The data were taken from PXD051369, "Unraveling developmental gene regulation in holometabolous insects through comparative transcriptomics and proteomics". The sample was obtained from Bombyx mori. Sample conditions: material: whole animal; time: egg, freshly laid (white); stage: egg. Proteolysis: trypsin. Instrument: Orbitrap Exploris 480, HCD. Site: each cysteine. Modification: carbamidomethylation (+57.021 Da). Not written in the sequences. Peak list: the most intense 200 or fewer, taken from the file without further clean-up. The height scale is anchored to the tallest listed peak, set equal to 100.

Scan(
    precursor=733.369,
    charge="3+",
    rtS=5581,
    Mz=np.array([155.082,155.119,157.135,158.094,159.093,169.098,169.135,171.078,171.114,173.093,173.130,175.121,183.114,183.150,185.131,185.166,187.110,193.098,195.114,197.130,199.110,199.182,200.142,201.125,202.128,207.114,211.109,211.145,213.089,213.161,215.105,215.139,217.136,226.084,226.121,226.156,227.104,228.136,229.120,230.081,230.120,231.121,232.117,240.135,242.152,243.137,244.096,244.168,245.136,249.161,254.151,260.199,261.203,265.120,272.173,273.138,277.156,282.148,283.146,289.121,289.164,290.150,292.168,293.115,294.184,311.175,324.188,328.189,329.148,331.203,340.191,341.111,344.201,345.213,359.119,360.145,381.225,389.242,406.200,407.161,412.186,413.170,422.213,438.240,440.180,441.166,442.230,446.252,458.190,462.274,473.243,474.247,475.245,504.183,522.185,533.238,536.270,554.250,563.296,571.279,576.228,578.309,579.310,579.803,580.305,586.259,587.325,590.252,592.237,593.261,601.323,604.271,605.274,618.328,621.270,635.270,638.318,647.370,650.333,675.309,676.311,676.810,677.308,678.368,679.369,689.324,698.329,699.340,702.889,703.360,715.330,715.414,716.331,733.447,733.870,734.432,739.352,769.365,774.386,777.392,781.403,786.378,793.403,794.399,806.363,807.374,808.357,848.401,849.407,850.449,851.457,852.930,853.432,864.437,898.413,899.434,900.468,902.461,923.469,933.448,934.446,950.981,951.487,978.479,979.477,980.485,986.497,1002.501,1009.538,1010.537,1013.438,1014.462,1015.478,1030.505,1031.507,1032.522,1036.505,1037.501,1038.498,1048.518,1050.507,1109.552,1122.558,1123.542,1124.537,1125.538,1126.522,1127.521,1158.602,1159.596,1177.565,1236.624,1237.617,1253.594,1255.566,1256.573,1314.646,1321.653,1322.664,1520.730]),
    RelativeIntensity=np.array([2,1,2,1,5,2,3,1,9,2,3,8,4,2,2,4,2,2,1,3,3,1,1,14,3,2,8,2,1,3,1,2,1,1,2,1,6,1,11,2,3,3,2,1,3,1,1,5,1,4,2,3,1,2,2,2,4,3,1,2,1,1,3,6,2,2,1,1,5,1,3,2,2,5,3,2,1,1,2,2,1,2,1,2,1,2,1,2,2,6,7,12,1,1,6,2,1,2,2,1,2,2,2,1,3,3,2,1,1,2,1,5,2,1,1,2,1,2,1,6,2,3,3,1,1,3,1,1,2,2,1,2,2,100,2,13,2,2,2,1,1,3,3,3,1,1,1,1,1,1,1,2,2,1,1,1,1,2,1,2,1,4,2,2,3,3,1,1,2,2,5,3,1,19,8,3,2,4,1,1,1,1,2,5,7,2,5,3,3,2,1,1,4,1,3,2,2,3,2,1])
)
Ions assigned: 158.09 is y1-NH3, 171.11 is b2, 175.12 is y1, 242.15 is b3, 265.12 is y5++, 579.80 is y11++, 586.26 is y6, 699.34 is y7, 786.38 is y8, 933.45 is y9, 934.45 is y9 isotope, 1030.51 is y10, 1031.51 is y10 isotope, 1158.60 is y11, 1159.60 is y11 isotope, 1321.65 is y12, 1322.66 is y12 isotope
Rank 1: VAATEEYLYKPFSIGEN(-17.03)GAR [unlikely]